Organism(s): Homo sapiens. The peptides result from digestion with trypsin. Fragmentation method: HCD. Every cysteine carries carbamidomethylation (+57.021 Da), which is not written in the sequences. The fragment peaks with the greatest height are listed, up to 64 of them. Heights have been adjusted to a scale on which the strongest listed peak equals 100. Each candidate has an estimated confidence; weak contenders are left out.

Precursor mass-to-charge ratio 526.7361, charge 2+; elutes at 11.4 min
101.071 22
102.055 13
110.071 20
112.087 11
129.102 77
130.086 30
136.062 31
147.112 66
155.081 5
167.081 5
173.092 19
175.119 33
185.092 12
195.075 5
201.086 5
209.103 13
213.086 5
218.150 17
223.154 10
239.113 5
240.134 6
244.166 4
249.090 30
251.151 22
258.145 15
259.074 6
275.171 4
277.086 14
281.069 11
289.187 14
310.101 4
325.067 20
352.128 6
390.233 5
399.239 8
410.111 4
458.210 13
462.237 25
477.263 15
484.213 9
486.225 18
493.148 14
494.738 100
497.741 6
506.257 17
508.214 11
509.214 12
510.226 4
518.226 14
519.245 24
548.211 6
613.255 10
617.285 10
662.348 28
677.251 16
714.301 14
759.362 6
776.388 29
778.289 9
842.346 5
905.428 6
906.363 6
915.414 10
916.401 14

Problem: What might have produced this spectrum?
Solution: M(+15.99)ENGQSTAAK (99%)

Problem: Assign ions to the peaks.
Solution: 101.071 -> immonium Q; 102.055 -> immonium E; 129.102 -> y1-H2O; 130.086 -> y1-NH3; 147.112 -> y1; 213.086 -> b2-CH4SO; 218.150 -> y2; 249.090 -> a2; 259.074 -> b2-H2O; 277.086 -> b2; 289.187 -> y3; 390.233 -> y4; 477.263 -> y5; 494.738 -> p-CH4SO++; 518.226 -> p-NH3++; 662.348 -> y7; 759.362 -> y8-NH3; 776.388 -> y8; 905.428 -> y9; 906.363 -> b9

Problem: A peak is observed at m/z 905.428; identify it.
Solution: Identity of m/z 905.428: y9 - the last 9 residues (ENGQSTAAK), charge 1+.